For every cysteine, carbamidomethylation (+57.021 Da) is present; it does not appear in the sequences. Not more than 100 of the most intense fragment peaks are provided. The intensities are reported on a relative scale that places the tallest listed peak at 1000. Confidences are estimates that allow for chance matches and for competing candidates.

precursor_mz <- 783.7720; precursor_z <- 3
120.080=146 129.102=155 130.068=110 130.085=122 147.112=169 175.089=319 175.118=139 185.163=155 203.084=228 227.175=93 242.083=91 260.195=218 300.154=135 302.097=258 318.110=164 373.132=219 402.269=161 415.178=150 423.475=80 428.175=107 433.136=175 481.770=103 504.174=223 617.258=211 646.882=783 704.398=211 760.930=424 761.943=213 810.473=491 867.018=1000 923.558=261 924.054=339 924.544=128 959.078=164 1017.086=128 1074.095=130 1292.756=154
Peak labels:
- y1, 147.112
- y2, 260.195
- y4, 402.269
- y12, 1292.756
- y12^2+, 646.882
- y13^2+, 704.398
- y14^2+, 760.930
- y15^2+, 810.473
- y16^2+, 867.018
- y17^2+, 923.558
- y18^2+, 959.078
- y20^2+, 1074.095
- b2, 203.084
- b3, 318.110
- b4, 433.136
- b5, 504.174
- b6, 617.258
- y1-18, 129.102
- y1-17, 130.085
- a2, 175.089
- internal II, 227.175
- internal DAI, 300.154
- internal ADD, 302.097
- internal ADDA, 373.132
- internal DDAI, 415.178
- y17^2+ M+1, 924.054
Best candidate: MADDAIIVLDPVNRPVIDAALK (confidence 90%)
PTMs: none
Theoretical neutral mass: 2348.2774 Da
Matched intensity: 83%
Bonds covered: 12 of 21
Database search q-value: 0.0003
Observed mass: 2348.294 Da
Stretches of unproven order: M1-A2, P11-D18

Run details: Enzyme: trypsin. MS instrument: Orbitrap Exploris 480 | fragmentation: HCD.